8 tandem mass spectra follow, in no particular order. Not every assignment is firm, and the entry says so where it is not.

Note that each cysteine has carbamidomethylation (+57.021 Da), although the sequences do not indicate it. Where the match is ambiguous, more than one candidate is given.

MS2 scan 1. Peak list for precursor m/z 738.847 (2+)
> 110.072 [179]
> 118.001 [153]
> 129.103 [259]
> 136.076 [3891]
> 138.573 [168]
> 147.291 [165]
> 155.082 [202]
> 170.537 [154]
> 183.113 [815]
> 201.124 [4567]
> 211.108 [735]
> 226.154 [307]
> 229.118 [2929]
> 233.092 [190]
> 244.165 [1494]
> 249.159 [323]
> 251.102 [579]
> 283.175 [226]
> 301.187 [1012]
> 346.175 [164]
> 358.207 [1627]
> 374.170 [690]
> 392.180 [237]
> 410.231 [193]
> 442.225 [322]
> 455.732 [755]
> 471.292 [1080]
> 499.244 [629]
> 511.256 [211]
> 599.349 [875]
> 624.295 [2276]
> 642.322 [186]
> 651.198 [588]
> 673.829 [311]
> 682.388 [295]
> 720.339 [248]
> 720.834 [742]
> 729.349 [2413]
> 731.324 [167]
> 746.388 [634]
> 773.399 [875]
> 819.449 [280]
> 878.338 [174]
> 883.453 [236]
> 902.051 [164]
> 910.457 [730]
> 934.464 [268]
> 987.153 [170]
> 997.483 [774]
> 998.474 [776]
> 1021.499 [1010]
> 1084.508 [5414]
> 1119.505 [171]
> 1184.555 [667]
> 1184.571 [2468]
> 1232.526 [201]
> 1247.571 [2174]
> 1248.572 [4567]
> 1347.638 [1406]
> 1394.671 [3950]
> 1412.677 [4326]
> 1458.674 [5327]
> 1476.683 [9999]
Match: EVYSS[+27.9949]HM[+15.9949]QLGGPK, 90%
PTMs: formylation on S5 and oxidation on M7; Intensity explained: 52%; Precursor neutral mass: 1475.679 Da; Residues whose order the peaks leave open: P12-K13
Fragment annotation: 244.165 = y2 | 301.187 = y3 | 358.207 = y4 | 471.292 = y5 | 599.349 = y6 | 746.388 = y7 | 883.453 = y8 | 442.225 = y8++ | 998.474 = y9 | 1248.572 = y11 | 1347.638 = y12 | 229.118 = b2 | 392.180 = b3 | 878.338 = b7 | 129.103 = y1-H2O | 226.154 = y2-H2O | 283.175 = y3-H2O | 682.388 = y7-CH4SO | 819.449 = y8-CH4SO | 1184.571 = y11-CH4SO | 211.108 = b2-H2O | 374.170 = b3-H2O | 201.124 = a2 | 1476.683 = precursor | 110.072 = imm(H) | 136.076 = imm(Y)

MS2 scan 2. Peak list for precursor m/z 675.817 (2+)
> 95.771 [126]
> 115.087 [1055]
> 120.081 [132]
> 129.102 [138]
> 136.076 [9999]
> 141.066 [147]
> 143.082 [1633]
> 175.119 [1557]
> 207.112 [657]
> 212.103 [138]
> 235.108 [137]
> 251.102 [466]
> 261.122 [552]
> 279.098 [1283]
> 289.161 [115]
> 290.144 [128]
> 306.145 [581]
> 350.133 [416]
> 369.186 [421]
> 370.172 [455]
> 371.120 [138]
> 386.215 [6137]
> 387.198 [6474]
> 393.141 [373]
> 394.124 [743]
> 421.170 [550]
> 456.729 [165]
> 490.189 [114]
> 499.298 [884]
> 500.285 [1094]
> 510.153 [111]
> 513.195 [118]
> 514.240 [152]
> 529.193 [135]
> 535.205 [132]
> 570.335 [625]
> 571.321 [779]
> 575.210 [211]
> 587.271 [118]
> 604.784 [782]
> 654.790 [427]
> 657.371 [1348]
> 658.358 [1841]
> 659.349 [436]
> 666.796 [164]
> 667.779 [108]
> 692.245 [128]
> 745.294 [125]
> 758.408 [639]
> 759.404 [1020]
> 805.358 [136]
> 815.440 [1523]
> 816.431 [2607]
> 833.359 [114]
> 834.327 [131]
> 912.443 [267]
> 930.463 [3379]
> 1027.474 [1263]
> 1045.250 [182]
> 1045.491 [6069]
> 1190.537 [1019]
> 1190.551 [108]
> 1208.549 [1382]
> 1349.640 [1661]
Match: AAYDN[+0.9840]GTSAIPNR, 95%
PTMs: deamidation on N5; Intensity explained: 67%; Precursor neutral mass: 1349.619 Da; Residues whose order the peaks leave open: none
Fragment annotation: 175.119 = y1 | 289.161 = y2 | 386.215 = y3 | 499.298 = y4 | 570.335 = y5 | 657.371 = y6 | 758.408 = y7 | 815.440 = y8 | 930.463 = y9 | 1045.491 = y10 | 1208.549 = y11 | 604.784 = y11++ | 143.082 = b2 | 306.145 = b3 | 421.170 = b4 | 369.186 = y3-NH3 | 456.729 = y9-H2O++ | 1027.474 = y10-H2O | 514.240 = y10-H2O++ | 1190.551 = y11-H2O | 575.210 = b6-H2O | 834.327 = b9-H2O | 115.087 = a2 | 207.112 = internal AY-CO | 212.103 = internal PN | 235.108 = internal AY | 251.102 = internal YD-CO | 279.098 = internal YD | 350.133 = internal AYD | 394.124 = internal YDN[+0.9840] | 136.076 = imm(Y)

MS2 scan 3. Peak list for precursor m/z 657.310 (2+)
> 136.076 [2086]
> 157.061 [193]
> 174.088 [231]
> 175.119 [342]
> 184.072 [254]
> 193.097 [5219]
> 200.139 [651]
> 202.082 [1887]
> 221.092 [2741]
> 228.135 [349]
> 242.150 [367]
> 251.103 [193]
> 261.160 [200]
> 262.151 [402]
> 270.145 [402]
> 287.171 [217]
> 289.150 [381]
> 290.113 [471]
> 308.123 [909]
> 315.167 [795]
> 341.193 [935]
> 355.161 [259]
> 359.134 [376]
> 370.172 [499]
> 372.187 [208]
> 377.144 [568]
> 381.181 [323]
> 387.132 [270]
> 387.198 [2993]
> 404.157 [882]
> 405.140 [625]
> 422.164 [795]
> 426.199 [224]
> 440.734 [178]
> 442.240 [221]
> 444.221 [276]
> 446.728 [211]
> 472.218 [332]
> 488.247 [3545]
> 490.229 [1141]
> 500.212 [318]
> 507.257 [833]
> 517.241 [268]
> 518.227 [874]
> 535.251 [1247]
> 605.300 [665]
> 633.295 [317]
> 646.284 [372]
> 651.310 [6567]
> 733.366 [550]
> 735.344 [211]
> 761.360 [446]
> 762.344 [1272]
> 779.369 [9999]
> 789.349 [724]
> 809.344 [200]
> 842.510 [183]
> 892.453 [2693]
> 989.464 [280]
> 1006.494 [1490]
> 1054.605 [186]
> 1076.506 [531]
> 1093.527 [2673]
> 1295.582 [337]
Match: GYSNIQYTPS[+27.9949]R, 75%
Precursor neutral mass: 1312.605 Da
Fragment annotation: 175.119 = y1 | 387.198 = y3 | 488.247 = y4 | 651.310 = y5 | 779.369 = y6 | 892.453 = y7 | 446.728 = y7++ | 1006.494 = y8 | 1093.527 = y9 | 221.092 = b2 | 308.123 = b3 | 422.164 = b4 | 535.251 = b5 | 370.172 = y3-NH3 | 633.295 = y5-H2O | 761.360 = y6-H2O | 762.344 = y6-NH3 | 381.181 = y6-H2O++ | 989.464 = y8-NH3 | 1076.506 = y9-NH3 | 290.113 = b3-H2O | 404.157 = b4-H2O | 405.140 = b4-NH3 | 517.241 = b5-H2O | 518.227 = b5-NH3 | 646.284 = b6-NH3 | 809.344 = b7-NH3 | 193.097 = a2 | 507.257 = a5 | 174.088 = internal SN-CO | 184.072 = internal SN-H2O | 200.139 = internal NI-CO | 202.082 = internal SN | 228.135 = internal NI | 242.150 = internal IQ | 251.103 = internal YS | 315.167 = internal SNI | 490.229 = internal QYTP | 136.076 = imm(Y)

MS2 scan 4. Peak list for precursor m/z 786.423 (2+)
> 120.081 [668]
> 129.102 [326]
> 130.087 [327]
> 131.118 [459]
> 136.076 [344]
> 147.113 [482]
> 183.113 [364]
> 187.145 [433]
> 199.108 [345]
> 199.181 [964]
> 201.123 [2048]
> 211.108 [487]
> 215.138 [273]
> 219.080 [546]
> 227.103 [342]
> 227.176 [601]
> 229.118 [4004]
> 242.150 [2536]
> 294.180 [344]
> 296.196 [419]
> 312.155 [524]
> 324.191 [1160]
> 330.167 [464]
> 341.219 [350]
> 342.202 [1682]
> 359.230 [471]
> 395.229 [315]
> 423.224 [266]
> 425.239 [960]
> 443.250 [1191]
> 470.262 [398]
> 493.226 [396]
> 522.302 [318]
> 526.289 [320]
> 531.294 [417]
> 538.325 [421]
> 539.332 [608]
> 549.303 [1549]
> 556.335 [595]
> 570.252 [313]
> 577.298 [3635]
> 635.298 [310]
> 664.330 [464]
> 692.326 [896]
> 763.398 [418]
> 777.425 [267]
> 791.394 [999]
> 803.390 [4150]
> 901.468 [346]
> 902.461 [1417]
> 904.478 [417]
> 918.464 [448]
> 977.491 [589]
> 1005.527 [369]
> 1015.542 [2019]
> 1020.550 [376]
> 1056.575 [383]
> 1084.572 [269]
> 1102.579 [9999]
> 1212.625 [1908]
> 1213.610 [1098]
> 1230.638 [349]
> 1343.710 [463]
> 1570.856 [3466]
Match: EVIQPTIVDPAS[+27.9949]FK, 85%
PTMs: formylation on S12; Intensity explained: 62%; Precursor neutral mass: 1570.831 Da; Residues whose order the peaks leave open: E1-V2, P10-S12
Fragment annotation: 147.113 = y1 | 294.180 = y2 | 577.298 = y5 | 692.326 = y6 | 791.394 = y7 | 904.478 = y8 | 1005.527 = y9 | 1102.579 = y10 | 1230.638 = y11 | 1343.710 = y12 | 229.118 = b2 | 342.202 = b3 | 470.262 = b4 | 129.102 = y1-H2O | 130.087 = y1-NH3 | 1084.572 = y10-H2O | 1212.625 = y11-H2O | 1213.610 = y11-NH3 | 211.108 = b2-H2O | 324.191 = b3-H2O | 549.303 = b5-H2O | 201.123 = a2 | 187.145 = internal TI-CO | 199.108 = internal PT | 215.138 = internal TI | 242.150 = internal IQ | 312.155 = internal VDP | 341.219 = internal VIQ | 425.239 = internal IVDP | 526.289 = internal PTIVD | 120.081 = imm(F)

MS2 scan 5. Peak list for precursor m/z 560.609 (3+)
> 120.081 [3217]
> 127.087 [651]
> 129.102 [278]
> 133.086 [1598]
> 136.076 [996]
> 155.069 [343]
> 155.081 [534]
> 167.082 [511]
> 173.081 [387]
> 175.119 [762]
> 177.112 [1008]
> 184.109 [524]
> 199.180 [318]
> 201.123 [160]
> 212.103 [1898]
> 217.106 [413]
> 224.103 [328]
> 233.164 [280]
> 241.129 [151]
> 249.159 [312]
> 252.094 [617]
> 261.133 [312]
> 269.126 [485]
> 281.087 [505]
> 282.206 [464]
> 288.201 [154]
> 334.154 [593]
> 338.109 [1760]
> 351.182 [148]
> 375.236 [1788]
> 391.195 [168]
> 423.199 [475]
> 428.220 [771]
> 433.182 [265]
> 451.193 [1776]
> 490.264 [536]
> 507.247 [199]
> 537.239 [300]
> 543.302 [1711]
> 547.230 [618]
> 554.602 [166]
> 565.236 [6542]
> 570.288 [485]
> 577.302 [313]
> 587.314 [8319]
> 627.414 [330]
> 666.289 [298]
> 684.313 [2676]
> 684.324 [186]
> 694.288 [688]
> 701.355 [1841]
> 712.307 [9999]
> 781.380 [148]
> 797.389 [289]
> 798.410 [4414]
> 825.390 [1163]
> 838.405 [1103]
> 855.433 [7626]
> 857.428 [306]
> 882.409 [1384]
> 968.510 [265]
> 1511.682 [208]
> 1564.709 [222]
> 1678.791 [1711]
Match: [+27.9949]-DHGINFIGPNPDSIR, 90%
PTMs: formylation on the N-terminus; Intensity explained: 82%; Precursor neutral mass: 1678.805 Da; Residues whose order the peaks leave open: D1-H2
Fragment annotation: 175.119 = y1 | 288.201 = y2 | 375.236 = y3 | 490.264 = y4 | 587.314 = y5 | 701.355 = y6 | 351.182 = y6++ | 798.410 = y7 | 855.433 = y8 | 428.220 = y8++ | 968.510 = y9 | 281.087 = b2 | 338.109 = b3 | 451.193 = b4 | 565.236 = b5 | 712.307 = b6 | 825.390 = b7 | 882.409 = b8 | 570.288 = y5-NH3 | 781.380 = y7-NH3 | 391.195 = y7-NH3++ | 838.405 = y8-NH3 | 433.182 = b4-H2O | 547.230 = b5-H2O | 694.288 = b6-H2O | 423.199 = a4 | 537.239 = a5 | 684.313 = a6 | 797.389 = a7 | 554.602 = precursor-H2O+++ | 127.087 = internal GP-CO | 155.081 = internal GP | 184.109 = internal PN-CO | 201.123 = internal SI | 212.103 = internal PN | 269.126 = internal GPN | 120.081 = imm(F)

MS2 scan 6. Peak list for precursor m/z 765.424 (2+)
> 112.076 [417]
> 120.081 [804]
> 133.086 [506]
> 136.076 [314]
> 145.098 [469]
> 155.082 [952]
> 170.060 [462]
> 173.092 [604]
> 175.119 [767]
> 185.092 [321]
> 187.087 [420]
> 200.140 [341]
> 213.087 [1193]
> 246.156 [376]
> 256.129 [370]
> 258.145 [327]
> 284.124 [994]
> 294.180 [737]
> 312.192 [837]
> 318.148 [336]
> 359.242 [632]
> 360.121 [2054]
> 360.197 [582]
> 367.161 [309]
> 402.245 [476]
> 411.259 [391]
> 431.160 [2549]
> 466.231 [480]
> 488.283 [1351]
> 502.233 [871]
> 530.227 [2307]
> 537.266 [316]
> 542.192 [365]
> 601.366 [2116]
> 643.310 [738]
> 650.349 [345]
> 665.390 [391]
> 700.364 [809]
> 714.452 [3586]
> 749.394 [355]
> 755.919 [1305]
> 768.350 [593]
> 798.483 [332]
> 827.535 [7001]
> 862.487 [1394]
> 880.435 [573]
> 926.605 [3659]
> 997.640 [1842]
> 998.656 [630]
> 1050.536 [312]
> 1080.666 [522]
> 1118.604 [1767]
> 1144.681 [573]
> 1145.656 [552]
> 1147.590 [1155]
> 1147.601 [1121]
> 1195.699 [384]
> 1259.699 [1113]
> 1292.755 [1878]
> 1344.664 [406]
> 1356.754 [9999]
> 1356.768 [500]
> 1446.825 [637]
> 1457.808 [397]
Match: ATPDM[+15.9949]AVILLEIAR with an M+1 precursor, 99%
PTMs: oxidation on M5; Intensity explained: 69%; Precursor neutral mass: 1528.833 Da (M+1 peak); Residues whose order the peaks leave open: none
Fragment annotation: 175.119 = y1 | 246.156 = y2 | 359.242 = y3 | 488.283 = y4 | 601.366 = y5 | 714.452 = y6 | 827.535 = y7 | 926.605 = y8 | 997.640 = y9 | 1144.681 = y10 | 1259.699 = y11 | 1356.754 = y12 | 1457.808 = y13 | 173.092 = b2 | 1195.699 = y11-CH4SO | 1292.755 = y12-CH4SO | 155.082 = b2-H2O | 367.161 = b4-H2O | 145.098 = a2 | 755.919 = precursor-H2O++ | 185.092 = internal PD-CO | 213.087 = internal PD | 318.148 = internal M[+15.9949]AV | 360.121 = internal PDM[+15.9949] | 431.160 = internal PDM[+15.9949]A | 530.227 = internal PDM[+15.9949]AV | 643.310 = internal PDM[+15.9949]AVI

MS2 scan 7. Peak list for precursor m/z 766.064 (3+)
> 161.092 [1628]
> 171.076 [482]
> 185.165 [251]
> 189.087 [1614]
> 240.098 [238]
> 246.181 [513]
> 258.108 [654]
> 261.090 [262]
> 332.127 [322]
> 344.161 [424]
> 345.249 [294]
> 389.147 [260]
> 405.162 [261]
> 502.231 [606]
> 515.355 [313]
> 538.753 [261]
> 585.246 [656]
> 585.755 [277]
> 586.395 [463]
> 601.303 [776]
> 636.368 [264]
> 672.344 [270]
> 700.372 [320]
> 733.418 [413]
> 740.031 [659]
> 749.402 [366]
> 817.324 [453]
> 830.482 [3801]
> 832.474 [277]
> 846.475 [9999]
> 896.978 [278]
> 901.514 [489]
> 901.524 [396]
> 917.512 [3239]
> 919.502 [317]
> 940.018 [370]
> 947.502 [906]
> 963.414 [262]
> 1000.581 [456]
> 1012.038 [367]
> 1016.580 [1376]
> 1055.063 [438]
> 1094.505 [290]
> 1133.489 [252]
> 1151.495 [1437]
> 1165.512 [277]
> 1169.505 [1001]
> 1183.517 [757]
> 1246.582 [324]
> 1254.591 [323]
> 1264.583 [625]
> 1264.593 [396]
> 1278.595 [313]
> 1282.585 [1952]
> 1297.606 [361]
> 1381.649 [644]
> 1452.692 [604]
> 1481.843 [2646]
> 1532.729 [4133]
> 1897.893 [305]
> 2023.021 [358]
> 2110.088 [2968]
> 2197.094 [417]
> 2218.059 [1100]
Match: no peptide assigned
Precursor neutral mass: 2295.170 Da

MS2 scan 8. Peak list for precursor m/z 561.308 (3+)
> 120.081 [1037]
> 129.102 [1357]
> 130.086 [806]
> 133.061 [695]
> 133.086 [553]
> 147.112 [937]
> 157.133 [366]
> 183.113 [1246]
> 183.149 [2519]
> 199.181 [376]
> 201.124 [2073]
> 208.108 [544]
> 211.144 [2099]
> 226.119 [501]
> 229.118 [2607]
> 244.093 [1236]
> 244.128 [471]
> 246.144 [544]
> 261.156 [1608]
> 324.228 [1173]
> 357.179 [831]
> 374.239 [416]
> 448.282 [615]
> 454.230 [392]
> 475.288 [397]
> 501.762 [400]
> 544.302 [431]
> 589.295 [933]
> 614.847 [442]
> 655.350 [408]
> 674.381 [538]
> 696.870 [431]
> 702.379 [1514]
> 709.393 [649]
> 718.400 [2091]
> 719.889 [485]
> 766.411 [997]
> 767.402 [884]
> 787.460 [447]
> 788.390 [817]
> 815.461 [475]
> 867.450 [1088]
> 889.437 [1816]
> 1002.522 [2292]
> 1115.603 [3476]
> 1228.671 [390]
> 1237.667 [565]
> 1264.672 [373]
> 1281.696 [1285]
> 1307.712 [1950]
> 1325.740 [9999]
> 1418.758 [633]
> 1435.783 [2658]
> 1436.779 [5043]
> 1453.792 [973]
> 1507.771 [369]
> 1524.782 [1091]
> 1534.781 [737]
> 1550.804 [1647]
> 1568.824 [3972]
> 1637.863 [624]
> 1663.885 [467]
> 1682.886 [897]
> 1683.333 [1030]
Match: unassigned
Precursor neutral mass: 1680.902 Da

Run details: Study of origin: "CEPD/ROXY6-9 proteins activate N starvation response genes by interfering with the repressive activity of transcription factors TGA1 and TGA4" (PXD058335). The sample was sourced from Arabidopsis thaliana. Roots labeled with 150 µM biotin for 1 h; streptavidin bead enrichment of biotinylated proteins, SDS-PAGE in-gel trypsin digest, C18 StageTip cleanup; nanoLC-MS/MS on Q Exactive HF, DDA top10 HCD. Peptides were generated by digestion with trypsin. These spectra were measured on Q Exactive HF. Fragments with a clear isotope pattern were recalculated as singly charged ions.